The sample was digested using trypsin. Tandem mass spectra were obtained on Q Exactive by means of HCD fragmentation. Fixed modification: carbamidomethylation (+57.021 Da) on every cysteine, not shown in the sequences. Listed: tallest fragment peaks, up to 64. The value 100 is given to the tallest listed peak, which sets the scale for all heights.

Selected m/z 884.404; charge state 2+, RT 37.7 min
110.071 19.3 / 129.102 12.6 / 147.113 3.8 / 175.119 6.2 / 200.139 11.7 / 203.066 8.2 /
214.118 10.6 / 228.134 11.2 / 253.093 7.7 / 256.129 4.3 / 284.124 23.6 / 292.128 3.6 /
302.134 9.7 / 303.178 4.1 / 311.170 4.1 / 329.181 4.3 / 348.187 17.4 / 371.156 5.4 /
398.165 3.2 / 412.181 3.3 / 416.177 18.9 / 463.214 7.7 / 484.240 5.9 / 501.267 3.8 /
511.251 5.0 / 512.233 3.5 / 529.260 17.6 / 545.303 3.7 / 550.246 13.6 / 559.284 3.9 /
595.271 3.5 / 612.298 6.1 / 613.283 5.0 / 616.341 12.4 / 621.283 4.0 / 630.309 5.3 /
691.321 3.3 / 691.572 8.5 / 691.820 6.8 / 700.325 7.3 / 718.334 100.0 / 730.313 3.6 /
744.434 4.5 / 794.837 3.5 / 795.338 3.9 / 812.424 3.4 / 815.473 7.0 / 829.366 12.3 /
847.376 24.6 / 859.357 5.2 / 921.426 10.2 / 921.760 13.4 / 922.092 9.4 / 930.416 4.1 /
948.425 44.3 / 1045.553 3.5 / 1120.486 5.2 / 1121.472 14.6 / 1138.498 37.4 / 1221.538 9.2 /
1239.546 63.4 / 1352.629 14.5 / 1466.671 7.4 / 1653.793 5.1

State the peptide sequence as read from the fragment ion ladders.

The 2+ precursor ion, m/z 884.404, has neutral mass 1766.793 Da.

y series (read from the C-terminus; start 19.018, water plus a proton):
y1 147.113: +128.095 = K
y? 348.187: +201.074 = possibly N + S (order not shown)
y? 463.214: +115.027 = D
y? 550.246: +87.032 = S
y? 621.283: +71.037 = A
y? 718.334: +97.051 = P
y? 847.376: +129.042 = E
y? 948.425: +101.049 = T
y? 1138.498: +190.073 = W(+3.99)
y? 1239.546: +101.048 = T
y? 1352.629: +113.083 = L/I
y? 1466.671: +114.042 = N
What is left from the last y ion to MH+: 301.13 = a gap that this step does not resolve

b fragments, read from the N-terminus, starting with one proton (1.007):
b2 203.066: +202.059 = possibly A + M, or D + S (order not shown)
b3 302.134: +99.068 = V
b4 416.177: +114.043 = N
b5 529.260: +113.083 = L/I
b6 630.309: +101.049 = T
b8 921.426: +291.117 = possibly Q + Y (order not shown)

Together the steps give (202.059 Da)VNLTW[+3.9949]TEPASD(201.074 Da)K, with each open stretch written as its mass. Each L may be isoleucine.

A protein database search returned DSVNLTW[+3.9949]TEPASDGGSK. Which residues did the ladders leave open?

- DS: calculated 202.059, observed 202.059
- GGS: calculated 201.075, observed 201.074
Its calculated mass is 1766.796 Da, and the precursor gives 1766.793.

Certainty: 90%
Annotation: y_1 = 147.113; y_4 = 348.187; y_5 = 463.214; y_6 = 550.246; y_7 = 621.283; y_8 = 718.334; y_9 = 847.376; y_10 = 948.425; y_11 = 1138.498; y_12 = 1239.546; y_13 = 1352.629; y_14 = 1466.671; b_2 = 203.066; b_3 = 302.134; b_4 = 416.177; b_5 = 529.260; b_6 = 630.309; b_8 = 921.426; y_1-H2O = 129.102; y_8-H2O = 700.325; y_9-H2O = 829.366; y_10-H2O = 930.416; y_11-H2O = 1120.486; y_11-NH3 = 1121.472; y_12-H2O = 1221.538; b_3-H2O = 284.124; b_4-H2O = 398.165; b_5-H2O = 511.251; b_5-NH3 = 512.233; b_6-H2O = 612.298; b_6-NH3 = 613.283; a_5 = 501.267; internal NL-CO = 200.139; internal VN = 214.118; internal NL = 228.134; internal PAS = 256.129; internal TW[+3.9949] = 292.128; internal NLT-H2O = 311.170; internal NLT = 329.181; internal PASD = 371.156